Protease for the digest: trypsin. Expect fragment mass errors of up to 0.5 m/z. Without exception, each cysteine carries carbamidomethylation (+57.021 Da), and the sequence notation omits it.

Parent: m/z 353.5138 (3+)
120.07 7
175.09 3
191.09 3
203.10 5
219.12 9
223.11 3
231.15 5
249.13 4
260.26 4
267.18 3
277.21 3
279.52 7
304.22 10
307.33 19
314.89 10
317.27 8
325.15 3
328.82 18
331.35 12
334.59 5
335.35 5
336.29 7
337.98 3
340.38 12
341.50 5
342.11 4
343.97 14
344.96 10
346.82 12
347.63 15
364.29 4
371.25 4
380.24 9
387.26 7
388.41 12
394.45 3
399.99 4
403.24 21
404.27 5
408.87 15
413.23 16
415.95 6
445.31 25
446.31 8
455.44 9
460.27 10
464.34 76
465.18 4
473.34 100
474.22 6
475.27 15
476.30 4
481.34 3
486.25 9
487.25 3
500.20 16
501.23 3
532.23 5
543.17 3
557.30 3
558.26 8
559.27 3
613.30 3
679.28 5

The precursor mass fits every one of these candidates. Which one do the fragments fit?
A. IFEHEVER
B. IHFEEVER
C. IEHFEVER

Select C (IEHFEVER).

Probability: 99%
Identified fragments:
175.09,y1+
304.22,y2+
403.24,y3+
532.23,y4+
679.28,y5+
340.38,y5++
408.87,y6++
473.34,y7++
380.24,b3+
328.82,b5++
331.35,y5-H2O++
464.34,y7-H2O++
347.63,precursor-H2O+++
120.07,Imm-F
404.27,y3+ isotope